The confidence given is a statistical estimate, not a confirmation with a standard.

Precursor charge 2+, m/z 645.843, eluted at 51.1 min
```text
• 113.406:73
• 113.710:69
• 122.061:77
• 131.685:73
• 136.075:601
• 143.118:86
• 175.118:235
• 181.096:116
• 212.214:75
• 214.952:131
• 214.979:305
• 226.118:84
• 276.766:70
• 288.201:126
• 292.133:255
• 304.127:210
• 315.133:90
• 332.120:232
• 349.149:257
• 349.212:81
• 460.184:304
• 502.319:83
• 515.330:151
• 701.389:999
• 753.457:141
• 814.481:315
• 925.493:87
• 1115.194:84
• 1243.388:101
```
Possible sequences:
1. QGYQLGEQVLR - 99%
Molecular formula: C56H91N17O18; Monoisotopic mass: 1289.6728 Da; Bonds covered: 6 of 10; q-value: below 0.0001; Protein match: Protein GrpE (grpE, P9WMT5); Residues: 170-180; Protein's organism: Mycobacterium tuberculosis; Measured neutral mass: 1289.671 Da
Matched peaks: y1 (175.118) | y2 (288.201) | y4 (515.330) | y6 (701.389) | y7 (814.481) | b3 (349.149) | y8-NH3 (925.493) | b3-NH3 (332.120) | b4-NH3 (460.184) | imm. Y (136.075)

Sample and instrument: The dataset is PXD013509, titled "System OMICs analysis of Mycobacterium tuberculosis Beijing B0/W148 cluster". Sample source (organism): Mycobacterium tuberculosis. Recorded for this sample: material: cells; medium: Middlebrook 7H9 with OADC; extract: whole-cell lysate, in-gel trypsin digest. Proteolysis was carried out with trypsin. Instrument = Q Exactive.